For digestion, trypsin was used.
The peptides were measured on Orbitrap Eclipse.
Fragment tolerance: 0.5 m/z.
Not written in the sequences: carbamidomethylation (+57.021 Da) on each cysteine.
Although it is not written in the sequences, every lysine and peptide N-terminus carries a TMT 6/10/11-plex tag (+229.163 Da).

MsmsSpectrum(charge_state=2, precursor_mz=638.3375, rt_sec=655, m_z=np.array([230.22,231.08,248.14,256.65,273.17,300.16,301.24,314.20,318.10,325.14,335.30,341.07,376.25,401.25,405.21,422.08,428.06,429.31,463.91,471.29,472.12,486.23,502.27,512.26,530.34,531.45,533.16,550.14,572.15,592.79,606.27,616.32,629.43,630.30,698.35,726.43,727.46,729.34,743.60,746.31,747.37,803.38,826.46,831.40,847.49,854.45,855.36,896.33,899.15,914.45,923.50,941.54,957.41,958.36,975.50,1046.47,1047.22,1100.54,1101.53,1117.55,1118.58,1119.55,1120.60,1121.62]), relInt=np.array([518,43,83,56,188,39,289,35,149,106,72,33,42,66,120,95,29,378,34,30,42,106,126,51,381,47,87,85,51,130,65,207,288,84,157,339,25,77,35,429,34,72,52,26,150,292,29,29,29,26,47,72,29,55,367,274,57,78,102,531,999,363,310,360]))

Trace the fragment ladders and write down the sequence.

Precursor m/z = 638.3375, charge = 2+, neutral mass = 1274.660 Da.

Beginning at water plus a proton (19.018), read the y ions from the C-terminus:
y2 335.30: +316.28 = a gap that fits C(+57.02) + R (order open)
y3 422.08: +86.78 = S
y4 550.14: +128.06 = Q
y6 746.31: +196.17 = a gap that fits P + V (order open)
y7 847.49: +101.18 = T
y8 975.50: +128.01 = Q
Interval from the last y ion to the full peptide (MH+): 300.17 = A with the terminal +229.16

b-ion series, N-terminus onward, starting at 1.007 (a proton):
b1 301.24: +300.23 = A with the terminal +229.16
b2 429.31: +128.07 = Q
b3 530.34: +101.03 = T
b5 726.43: +196.09 = a gap that fits P + V (order open)
b6 854.45: +128.02 = Q
b7 941.54: +87.09 = S
b8 1101.53: +159.99 = C(+57.02)
From the last b ion up to MH+ less water: 156.13 = R

What the steps support is AQT<gap 196.09>QSCR; they leave the rest open.

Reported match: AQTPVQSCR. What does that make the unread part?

196.09 Da is PV, whose residues add up to 196.121.
Total: 1274.660 Da calculated, 1274.660 Da from the precursor.

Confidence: firm, 99%
Ions assigned: 746.31 -> y6, 530.34 -> b3, 429.31 -> b2, 975.50 -> y8, 726.43 -> b5, 854.45 -> b6, 301.24 -> b1, 629.43 -> precursor-18^2, 273.17 -> a1, 847.49 -> y7, 318.10 -> y2-17, 502.27 -> a3, 405.21 -> y3-17, 325.14 -> y5^2, 1101.53 -> b8, 422.08 -> y3, 533.16 -> y4-17, 550.14 -> y4, 729.34 -> y6-17, 335.30 -> y2, 941.54 -> b7, 401.25 -> a2, 512.26 -> b3-18, 923.50 -> b7-18, 531.45 -> b3 iso1, 747.37 -> y6 iso1, 855.36 -> b6 iso1, 957.41 -> y8-18, 727.46 -> b5 iso1